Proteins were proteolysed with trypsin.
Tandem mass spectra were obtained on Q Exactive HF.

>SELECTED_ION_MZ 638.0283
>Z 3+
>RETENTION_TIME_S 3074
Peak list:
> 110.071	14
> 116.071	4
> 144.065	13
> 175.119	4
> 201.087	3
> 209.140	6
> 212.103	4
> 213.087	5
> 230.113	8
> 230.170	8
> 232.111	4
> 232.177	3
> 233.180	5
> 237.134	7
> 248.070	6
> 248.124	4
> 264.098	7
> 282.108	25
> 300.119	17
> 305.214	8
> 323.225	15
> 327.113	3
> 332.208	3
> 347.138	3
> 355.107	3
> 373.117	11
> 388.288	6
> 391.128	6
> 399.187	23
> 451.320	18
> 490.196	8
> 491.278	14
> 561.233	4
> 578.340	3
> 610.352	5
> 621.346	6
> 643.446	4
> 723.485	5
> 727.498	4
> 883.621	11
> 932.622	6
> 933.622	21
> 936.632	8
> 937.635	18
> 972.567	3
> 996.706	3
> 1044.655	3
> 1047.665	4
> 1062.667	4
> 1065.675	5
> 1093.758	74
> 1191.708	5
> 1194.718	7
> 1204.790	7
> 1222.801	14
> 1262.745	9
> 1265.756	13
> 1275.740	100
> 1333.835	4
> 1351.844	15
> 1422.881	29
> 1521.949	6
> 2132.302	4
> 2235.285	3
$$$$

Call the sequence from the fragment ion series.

Precursor m/z = 638.0283, charge = 3+, neutral mass = 1911.063 Da.

y series, read from the C-terminus, beginning at water plus a proton (19.018):
y1 451.320: +432.302 = K(+304.21)
y2 883.621: +432.301 = K(+304.21)
y3 996.706: +113.085 = L/I
y4 1093.758: +97.052 = P
y5 1222.801: +129.043 = E
y6 1351.844: +129.043 = E
y7 1422.881: +71.037 = A
y8 1521.949: +99.068 = V
Final y -> MH+: 390.12 = a gap that this step does not resolve

b ladder (N-terminus first), start = proton (1.007):
b1 144.065: +143.058 = T with the terminal +42.01
b3 391.128: +247.063 = a gap that fits C(+57.02) + S (order open)
b4 490.196: +99.068 = V
b5 561.233: +71.037 = A

Together the steps give [Acetyl]-T(247.063 Da)VAEEPLK[TMTpro]K[TMTpro], with each open stretch written as its mass. I and L are not distinguished.

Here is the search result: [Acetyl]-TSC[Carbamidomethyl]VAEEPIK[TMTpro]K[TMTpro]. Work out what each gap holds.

247.063: SC[Carbamidomethyl], 247.063 by calculation
Its calculated mass is 1911.063 Da, and the precursor gives 1911.063.

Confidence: 0.99
Assigned peaks: 451.32 (y1), 883.62 (y2), 996.71 (y3), 1093.76 (y4), 1222.80 (y5), 1351.84 (y6), 1422.88 (y7), 1521.95 (y8), 144.07 (b1), 391.13 (b3), 490.20 (b4), 561.23 (b5), 1204.79 (y5-H2O), 1333.84 (y6-H2O), 213.09 (b2-H2O), 373.12 (b3-H2O), 116.07 (a1), 347.14 (internal SC[Carbamidomethyl]V), 643.45 (internal PIK[TMTpro]), 305.21 (tag ion)